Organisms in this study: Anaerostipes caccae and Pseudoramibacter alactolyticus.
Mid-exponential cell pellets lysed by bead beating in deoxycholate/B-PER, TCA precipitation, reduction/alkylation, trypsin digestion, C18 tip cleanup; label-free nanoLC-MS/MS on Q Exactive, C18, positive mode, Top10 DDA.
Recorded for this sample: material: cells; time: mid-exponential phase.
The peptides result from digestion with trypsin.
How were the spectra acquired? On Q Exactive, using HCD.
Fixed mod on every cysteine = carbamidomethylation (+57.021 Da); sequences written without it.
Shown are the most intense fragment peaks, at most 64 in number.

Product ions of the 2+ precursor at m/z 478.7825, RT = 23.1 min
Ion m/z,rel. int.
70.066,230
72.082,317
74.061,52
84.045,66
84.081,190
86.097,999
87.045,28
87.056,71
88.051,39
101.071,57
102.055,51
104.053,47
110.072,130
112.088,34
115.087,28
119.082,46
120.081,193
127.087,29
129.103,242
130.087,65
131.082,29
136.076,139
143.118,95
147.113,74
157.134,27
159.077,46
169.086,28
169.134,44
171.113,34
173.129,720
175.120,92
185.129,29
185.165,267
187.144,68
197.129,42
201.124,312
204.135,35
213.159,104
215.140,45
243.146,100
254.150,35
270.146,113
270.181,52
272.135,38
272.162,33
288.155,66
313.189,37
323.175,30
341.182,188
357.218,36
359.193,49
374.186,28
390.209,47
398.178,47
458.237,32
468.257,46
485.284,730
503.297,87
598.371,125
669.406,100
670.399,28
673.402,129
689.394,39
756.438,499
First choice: SLSALPVGGR - 0.99
Modifications: none; Elemental formula: C41H73N13O13; Error: +5.6 ppm; Matched intensity: 64%; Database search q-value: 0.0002; From protein: Glucose-1-phosphate adenylyltransferase, GlgD subunit (glgD, B0M9V9); Location: 26-35; Species: Anaerostipes caccae
Fragment annotation: 86.097 is immonium L/I, 485.284 is y(5), 173.129 is a(2), 756.438 is y(8), 72.082 is immonium V, 201.124 is b(2), 70.066 is immonium P, 341.182 is b(4)-H2O, 598.371 is y(6), 270.146 is b(3)-H2O, 243.146 is y(5)++, 669.406 is y(7), 175.120 is y(1), 288.155 is b(3), 359.193 is b(4), 468.257 is y(5)-NH3, 159.077 is internal SA, 169.134 is internal PV-CO, 197.129 is internal PV, 272.135 is y(3)-NH3, 254.150 is internal PVG, 112.088 is immonium R-NH3, 272.162 is internal LSA, 131.082 is internal SA-CO, 185.129 is internal AL, 157.134 is internal AL-CO